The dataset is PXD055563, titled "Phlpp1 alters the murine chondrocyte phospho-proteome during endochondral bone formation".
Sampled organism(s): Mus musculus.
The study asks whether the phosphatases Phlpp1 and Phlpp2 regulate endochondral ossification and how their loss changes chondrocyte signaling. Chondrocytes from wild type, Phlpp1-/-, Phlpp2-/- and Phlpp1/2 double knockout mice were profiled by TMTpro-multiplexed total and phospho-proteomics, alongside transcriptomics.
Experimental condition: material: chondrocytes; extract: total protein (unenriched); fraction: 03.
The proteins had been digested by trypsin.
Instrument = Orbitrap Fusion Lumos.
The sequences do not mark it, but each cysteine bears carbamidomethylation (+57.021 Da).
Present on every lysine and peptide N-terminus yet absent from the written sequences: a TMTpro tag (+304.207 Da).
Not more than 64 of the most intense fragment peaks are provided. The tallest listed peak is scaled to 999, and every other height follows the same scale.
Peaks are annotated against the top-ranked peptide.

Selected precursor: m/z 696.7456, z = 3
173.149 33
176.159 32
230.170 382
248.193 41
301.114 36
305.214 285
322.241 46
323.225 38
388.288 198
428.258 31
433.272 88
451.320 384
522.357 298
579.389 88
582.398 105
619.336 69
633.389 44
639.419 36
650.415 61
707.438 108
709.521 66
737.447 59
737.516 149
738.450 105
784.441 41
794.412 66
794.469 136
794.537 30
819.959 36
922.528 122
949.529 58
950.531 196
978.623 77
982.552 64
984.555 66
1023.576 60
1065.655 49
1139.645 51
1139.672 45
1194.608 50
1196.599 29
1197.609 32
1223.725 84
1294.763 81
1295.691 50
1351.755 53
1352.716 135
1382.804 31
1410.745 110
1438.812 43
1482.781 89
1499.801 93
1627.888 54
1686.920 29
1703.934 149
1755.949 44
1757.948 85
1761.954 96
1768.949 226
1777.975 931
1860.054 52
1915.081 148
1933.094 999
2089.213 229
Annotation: 451.320 is y1 +K | 522.357 is y2 +A | 650.415 is y3 +Q | 707.438 is y4 +G | 794.469 is y5 +S | 922.528 is y7 +GA | 1023.576 is y8 +T | 737.516 is b1 +K | 794.537 is b2 +G | 978.623 is b4 +PS | 1065.655 is b5 +S | 1223.725 is b7 +TG | 1294.763 is b8 +A | 1438.812 is b10 +SG | 633.389 is y3-NH3 | 709.521 is a1 | 305.214 is tag ion
First choice: KGPSSTGASGQAK
Confidence in the match: confident, 99%
Mods: only the fixed ones; Calculated monoisotopic mass: 2087.2157 Da; Mass error: -0.3 ppm; Matched intensity: 27%; Cleavages seen: 11 of 12; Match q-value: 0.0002; Species: Mus musculus; Precursor neutral mass: 2087.215 Da